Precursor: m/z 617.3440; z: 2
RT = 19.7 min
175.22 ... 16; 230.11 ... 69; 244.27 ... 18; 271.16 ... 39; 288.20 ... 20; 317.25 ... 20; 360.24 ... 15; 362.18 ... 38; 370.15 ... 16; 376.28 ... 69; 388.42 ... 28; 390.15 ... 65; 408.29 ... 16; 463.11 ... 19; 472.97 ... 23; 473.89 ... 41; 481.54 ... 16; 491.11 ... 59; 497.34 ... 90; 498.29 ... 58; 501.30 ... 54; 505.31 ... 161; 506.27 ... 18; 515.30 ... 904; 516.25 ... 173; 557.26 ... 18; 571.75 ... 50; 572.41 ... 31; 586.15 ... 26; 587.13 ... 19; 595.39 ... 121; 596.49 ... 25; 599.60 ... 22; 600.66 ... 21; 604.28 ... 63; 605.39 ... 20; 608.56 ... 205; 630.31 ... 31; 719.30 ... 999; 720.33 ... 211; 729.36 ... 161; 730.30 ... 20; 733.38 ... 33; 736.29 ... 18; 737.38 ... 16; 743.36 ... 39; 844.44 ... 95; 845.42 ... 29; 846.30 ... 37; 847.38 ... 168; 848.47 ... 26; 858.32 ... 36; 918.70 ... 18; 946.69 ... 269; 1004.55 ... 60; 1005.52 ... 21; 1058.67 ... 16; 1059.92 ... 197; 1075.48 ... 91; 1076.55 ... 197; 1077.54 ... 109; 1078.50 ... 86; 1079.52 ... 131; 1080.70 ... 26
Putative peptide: (+229.16)-C(+57.02)TLDQVIR (prob. 99%)
Elemental formula: C49[13C]4H93N14[15N]O16S; Theoretical neutral mass: 1232.6750 Da; Mass error: -1.3 ppm; Matched intensity: 55%; Backbone bonds with an ion: 6 of 7; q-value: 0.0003; Protein match: Tyrosine-protein phosphatase non-receptor type 14 (PTPN14, Q15678); Precursor neutral mass: 1232.673 Da
Peak assignments:
175.22 ... 16 <?>; 230.11 ... 69 <?>; 244.27 ... 18 <?>; 271.16 ... 39 <y2-NH3>; 288.20 ... 20 <y2>; 317.25 ... 20 <?>; 360.24 ... 15 <?>; 362.18 ... 38 <a1>; 370.15 ... 16 <?>; 376.28 ... 69 <?>; 388.42 ... 28 <?>; 390.15 ... 65 <b1>; 408.29 ... 16 <?>; 463.11 ... 19 <?>; 472.97 ... 23 <?>; 473.89 ... 41 <?>; 481.54 ... 16 <?>; 491.11 ... 59 <b2>; 497.34 ... 90 <?>; 498.29 ... 58 <?>; 501.30 ... 54 <?>; 505.31 ... 161 <?>; 506.27 ... 18 <?>; 515.30 ... 904 <y4>; 516.25 ... 173 <y4 M+1>; 557.26 ... 18 <?>; 571.75 ... 50 <?>; 572.41 ... 31 <?>; 586.15 ... 26 <b3-H2O>; 587.13 ... 19 <?>; 595.39 ... 121 <?>; 596.49 ... 25 <?>; 599.60 ... 22 <?>; 600.66 ... 21 <?>; 604.28 ... 63 <b3>; 605.39 ... 20 <b3 M+1>; 608.56 ... 205 <precursor-H2O^2+>; 630.31 ... 31 <y5>; 719.30 ... 999 <b4>; 720.33 ... 211 <b4 M+1>; 729.36 ... 161 <?>; 730.30 ... 20 <?>; 733.38 ... 33 <?>; 736.29 ... 18 <?>; 737.38 ... 16 <?>; 743.36 ... 39 <y6>; 844.44 ... 95 <y7>; 845.42 ... 29 <y7 M+1>; 846.30 ... 37 <?>; 847.38 ... 168 <b5>; 848.47 ... 26 <b5 M+1>; 858.32 ... 36 <?>; 918.70 ... 18 <?>; 946.69 ... 269 <?>; 1004.55 ... 60 <?>; 1005.52 ... 21 <?>; 1058.67 ... 16 <?>; 1059.92 ... 197 <?>; 1075.48 ... 91 <?>; 1076.55 ... 197 <?>; 1077.54 ... 109 <?>; 1078.50 ... 86 <?>; 1079.52 ... 131 <?>; 1080.70 ... 26 <?>

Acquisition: Sample species: Homo sapiens. Conditions of this sample: material: cells (streptavidin-enriched proximity-labeled proteins); genotype: doxycycline-inducible AT1R-APEX overexpression; extract: biotin-streptavidin enrichment; method: TMT multiplexed labeling, Orbitrap. The peptides come from proteins digested with trypsin. Peptides were fragmented with CID. Fragments were measured at unit resolution, so match them within 0.5 m/z.